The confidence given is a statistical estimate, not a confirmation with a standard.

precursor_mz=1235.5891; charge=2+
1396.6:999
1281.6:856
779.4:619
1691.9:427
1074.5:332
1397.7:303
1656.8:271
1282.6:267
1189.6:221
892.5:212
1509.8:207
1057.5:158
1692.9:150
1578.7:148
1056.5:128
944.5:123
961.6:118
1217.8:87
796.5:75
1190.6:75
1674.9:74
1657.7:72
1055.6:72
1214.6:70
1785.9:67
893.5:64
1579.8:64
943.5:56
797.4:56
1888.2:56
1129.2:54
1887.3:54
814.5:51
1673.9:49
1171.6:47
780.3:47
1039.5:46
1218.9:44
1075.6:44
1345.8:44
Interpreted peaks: 779.4 [y7], 892.5 [y8 +L], 1055.6 [y9 +Y], 1281.6 [y11 +PE], 1396.6 [y12 +D], 1509.8 [y13 +I], 1656.8 [y14 +F], 1785.9 [y15 +E], 1129.2 [y19^2+], 814.5 [b7], 961.6 [b8 +F], 1074.5 [b9 +I], 1189.6 [b10 +D], 1578.7 [b13 +PEY], 1691.9 [b14 +L], 796.5 [b7-H2O], 943.5 [b8-H2O], 944.5 [b8-NH3], 1056.5 [b9-H2O], 1057.5 [b9-NH3], 1171.6 [b10-H2O], 1673.9 [b14-H2O], 1674.9 [b14-NH3], 780.3 [y7 13C], 1075.6 [b9 13C], 1190.6 [b10 13C], 1282.6 [y11 13C], 1397.7 [y12 13C], 1579.8 [b13 13C], 1657.7 [y14 13C], 1692.9 [b14 13C]
Peptide matches:
1) NVQELTEFIDPEYLPEEYGGK	near certain
Modifications: none | Matched intensity: 92% | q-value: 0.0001 | Measured neutral mass: 2469.164 Da | Stretches of unproven order: N1-V2, Q3-T6, P11-E12, P15-K21

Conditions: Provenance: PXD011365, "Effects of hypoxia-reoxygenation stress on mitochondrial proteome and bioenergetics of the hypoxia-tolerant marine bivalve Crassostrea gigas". Biological source: Magallana gigas. The sample: material: gill mitochondria; extract: phosphoprotein-enriched mitochondrial proteins. Enzyme used for proteolysis: trypsin. Precursors were fragmented using CID. The fragment scans are low resolution (about ±0.5 m/z).